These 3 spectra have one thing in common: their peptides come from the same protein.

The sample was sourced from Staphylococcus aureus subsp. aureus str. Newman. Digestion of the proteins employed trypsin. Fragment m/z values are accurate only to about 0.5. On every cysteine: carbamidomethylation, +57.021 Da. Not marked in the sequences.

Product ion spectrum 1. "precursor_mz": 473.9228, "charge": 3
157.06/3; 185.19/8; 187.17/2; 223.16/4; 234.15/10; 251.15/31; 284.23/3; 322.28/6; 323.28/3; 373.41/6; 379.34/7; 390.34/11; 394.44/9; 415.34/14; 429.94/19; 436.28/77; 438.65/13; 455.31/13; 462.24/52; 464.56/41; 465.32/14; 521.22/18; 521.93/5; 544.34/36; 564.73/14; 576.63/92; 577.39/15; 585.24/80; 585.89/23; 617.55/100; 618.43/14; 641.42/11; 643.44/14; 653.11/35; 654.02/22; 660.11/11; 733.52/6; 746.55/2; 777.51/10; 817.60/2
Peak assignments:
y1 +R(+10) 185.19
y2 +V 284.23
y3 +M 415.34
y4 +E 544.34
y5 +V 643.44
y5^2+ 322.28
y6^2+ +K(+8) 390.34
y8^2+ +FD 521.22
y9^2+ +Q 585.24
y10^3+ +H 436.28
b2 +LH 251.15
b3 +Q 379.34
b5 +FD 641.42
b6 +K(+8) 777.51
b7-18^2+ 429.94
a2 223.16
Candidates:
  LHQFDK(+8)VEMVR(+10) [very high, 99%]

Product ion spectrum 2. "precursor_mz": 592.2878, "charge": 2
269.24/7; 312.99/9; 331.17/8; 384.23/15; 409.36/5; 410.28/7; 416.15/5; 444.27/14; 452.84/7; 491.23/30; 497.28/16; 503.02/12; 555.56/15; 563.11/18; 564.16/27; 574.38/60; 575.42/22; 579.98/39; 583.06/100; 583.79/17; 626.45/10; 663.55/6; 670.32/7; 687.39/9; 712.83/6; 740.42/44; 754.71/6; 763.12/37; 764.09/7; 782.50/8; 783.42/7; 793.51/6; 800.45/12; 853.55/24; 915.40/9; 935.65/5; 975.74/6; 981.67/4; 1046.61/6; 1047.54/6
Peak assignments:
y2 +NK(+8) 269.24
y3 +D 384.23
y4 +I 497.28
y5 +E 626.45
y6 +N 740.42
y7 +L 853.55
y8 +Q 981.67
y8^2+ 491.23
b3 +DSQ 331.17
b4 +L 444.27
b6 +NE 687.39
b7 +I 800.45
b8 +D 915.40
b6-17 670.32
b7-18 782.50
a4 416.15
precursor-18^2+ 583.06
Candidates:
  DSQLNEIDNK(+8) [very high, 99%]

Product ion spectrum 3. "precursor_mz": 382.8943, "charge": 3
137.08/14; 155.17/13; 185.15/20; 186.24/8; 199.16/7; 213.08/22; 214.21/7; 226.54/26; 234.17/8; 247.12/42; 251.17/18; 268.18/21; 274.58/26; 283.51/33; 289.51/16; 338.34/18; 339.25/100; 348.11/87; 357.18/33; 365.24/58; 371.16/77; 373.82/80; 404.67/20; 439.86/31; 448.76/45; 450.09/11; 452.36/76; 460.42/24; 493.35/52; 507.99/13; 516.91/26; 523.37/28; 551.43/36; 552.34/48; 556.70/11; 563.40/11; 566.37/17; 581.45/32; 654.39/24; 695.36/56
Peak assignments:
y1 +K(+8) 155.17
y2 +L 268.18
y3 +A 339.25
y4 +I 452.36
y5 +E 581.45
y8^2+ +VSE 448.76
y9^2+ +K(+8) 516.91
b2 +NK(+8) 251.17
b5 +VSE 566.37
b5^2+ 283.51
b6 +E 695.36
b6^2+ 348.11
b7^2+ +I 404.67
y1-18 137.08
y5-18 563.40
y9-18^2+ 507.99
b2-17 234.17
Candidates:
  NK(+8)VSEEIALK(+8) [very high, 99%]

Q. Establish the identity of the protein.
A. Serine--tRNA ligase (serS, A6QD48).

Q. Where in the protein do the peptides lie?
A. NKVSEEIALK (53-62), DSQLNEIDNK (87-96), LHQFDKVEMVR (278-288).

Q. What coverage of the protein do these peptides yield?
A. The sequence coverage is 31 of 428 residues, equal to 7%.